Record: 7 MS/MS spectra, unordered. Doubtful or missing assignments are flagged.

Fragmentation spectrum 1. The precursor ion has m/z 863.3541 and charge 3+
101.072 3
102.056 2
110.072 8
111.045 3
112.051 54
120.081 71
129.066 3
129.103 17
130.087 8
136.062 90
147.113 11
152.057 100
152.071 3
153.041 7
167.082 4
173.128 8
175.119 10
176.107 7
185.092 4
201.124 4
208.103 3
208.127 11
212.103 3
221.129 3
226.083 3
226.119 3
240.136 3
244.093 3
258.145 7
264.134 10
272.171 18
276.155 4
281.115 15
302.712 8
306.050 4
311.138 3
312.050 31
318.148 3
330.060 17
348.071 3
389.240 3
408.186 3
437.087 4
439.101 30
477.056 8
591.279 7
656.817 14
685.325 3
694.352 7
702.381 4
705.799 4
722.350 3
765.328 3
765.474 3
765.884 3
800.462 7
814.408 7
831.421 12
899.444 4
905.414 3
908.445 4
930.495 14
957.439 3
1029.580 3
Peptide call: unassigned

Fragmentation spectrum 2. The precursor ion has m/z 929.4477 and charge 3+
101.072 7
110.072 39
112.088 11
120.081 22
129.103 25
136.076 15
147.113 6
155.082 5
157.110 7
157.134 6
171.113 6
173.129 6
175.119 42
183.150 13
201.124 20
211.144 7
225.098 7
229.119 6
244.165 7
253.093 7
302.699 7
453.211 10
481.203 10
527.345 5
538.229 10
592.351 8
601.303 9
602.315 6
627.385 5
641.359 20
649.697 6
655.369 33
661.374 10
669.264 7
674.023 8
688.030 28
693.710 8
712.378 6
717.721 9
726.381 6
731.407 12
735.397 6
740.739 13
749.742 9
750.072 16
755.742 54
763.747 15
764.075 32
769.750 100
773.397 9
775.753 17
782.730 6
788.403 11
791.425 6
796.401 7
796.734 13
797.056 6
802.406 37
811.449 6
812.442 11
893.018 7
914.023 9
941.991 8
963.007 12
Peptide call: no reliable match

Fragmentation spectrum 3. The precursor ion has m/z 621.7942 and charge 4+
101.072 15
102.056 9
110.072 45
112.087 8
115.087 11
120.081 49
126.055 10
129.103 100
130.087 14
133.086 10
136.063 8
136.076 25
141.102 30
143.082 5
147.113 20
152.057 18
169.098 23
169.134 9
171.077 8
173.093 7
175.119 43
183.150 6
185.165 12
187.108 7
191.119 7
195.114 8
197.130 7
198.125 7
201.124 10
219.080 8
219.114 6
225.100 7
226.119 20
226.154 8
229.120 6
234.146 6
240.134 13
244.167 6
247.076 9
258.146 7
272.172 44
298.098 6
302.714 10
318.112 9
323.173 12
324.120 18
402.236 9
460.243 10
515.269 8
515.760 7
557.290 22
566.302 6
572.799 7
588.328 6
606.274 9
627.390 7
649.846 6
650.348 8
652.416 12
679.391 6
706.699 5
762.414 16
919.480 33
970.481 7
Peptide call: unknown

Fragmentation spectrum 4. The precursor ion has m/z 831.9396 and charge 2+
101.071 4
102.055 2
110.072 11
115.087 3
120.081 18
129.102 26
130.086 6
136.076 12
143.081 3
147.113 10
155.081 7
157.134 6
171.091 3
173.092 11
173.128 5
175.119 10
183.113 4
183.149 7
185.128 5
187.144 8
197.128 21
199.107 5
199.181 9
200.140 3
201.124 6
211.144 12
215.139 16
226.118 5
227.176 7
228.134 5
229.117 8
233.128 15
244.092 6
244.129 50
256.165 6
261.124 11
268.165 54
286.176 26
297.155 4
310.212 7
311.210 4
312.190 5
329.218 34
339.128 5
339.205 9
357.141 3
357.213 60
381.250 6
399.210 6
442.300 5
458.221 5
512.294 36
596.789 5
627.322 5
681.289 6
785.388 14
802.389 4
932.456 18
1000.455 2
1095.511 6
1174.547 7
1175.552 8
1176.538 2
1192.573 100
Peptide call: unassigned

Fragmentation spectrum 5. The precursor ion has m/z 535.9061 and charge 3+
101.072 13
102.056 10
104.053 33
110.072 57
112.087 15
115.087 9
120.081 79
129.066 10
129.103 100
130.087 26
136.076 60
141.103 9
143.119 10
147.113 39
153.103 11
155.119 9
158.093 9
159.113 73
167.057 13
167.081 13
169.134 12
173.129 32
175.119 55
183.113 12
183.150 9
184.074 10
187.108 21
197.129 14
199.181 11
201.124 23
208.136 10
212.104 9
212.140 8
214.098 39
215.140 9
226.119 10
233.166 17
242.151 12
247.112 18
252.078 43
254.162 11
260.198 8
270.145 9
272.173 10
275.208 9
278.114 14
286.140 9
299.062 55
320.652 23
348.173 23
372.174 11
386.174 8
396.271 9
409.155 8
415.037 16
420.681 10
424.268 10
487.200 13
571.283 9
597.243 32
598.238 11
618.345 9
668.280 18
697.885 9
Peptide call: KTAGQGY[+79.9663]MGVATGER
ID confidence: 0.25
Lower-ranked matches: something unlisted [0.75]
What each peak is:
* 101.072 = imm(Q)
* 102.056 = imm(E)
* 104.053 = imm(M)
* 112.087 = imm(R-NH3)
* 136.076 = imm(Y)
* 158.093 = y1-NH3
* 175.119 = y1
* 212.140 = b2-H2O

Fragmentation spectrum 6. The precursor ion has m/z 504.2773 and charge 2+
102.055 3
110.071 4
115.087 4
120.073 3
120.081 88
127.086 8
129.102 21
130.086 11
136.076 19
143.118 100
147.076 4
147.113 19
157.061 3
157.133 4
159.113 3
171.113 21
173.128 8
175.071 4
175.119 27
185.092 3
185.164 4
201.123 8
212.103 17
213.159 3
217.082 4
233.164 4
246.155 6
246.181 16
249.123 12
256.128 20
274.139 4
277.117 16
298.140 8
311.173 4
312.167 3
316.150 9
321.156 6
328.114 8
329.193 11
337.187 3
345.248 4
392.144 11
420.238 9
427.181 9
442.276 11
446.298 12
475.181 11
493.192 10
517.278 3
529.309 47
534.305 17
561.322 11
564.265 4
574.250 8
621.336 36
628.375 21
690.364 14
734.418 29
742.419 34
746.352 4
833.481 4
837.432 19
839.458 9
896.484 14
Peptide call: AVFEDTVVK
ID confidence: 0.90
Precursor mass error: +6.5 ppm | Share of listed intensity explained: 43% | From protein: RNA binding effector protein Scp160 (NCU03897, V5IM50)
What each peak is:
* 102.055 = imm(E)
* 120.081 = imm(F)
* 129.102 = y1-H2O
* 130.086 = y1-NH3
* 143.118 = a2
* 147.113 = y1
* 171.113 = b2
* 246.181 = y2
* 298.140 = internal DTV-H2O
* 316.150 = internal DTV
* 345.248 = y3
* 392.144 = internal FED
* 446.298 = y4
* 493.192 = internal FEDT
* 561.322 = y5
* 690.364 = y6
* 837.432 = y7

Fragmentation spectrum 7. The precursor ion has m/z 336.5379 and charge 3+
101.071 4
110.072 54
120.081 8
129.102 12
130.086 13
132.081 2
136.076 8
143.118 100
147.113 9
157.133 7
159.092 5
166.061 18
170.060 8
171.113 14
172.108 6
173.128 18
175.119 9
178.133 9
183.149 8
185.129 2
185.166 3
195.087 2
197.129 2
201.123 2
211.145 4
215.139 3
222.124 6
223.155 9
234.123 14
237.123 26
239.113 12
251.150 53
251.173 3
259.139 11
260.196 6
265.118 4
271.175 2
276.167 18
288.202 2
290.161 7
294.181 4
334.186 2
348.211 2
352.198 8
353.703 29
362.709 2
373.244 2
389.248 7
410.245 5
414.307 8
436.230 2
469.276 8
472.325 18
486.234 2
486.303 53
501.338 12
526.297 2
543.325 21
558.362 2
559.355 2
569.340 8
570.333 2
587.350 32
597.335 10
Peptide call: KKQSFTLR
ID confidence: 0.25
Lower-ranked matches: something unlisted [0.75]
What each peak is:
* 101.071 = imm(Q)
* 120.081 = imm(F)
* 129.102 = b2++
* 175.119 = y1
* 271.175 = y2-NH3
* 288.202 = y2
* 352.198 = b6-NH3++
* 389.248 = y3

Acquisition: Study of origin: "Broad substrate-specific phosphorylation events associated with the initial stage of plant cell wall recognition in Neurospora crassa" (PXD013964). The sample was obtained from Neurospora crassa. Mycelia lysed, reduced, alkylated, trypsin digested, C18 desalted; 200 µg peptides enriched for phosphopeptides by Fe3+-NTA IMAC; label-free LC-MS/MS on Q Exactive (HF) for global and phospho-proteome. Protease for the digest: trypsin.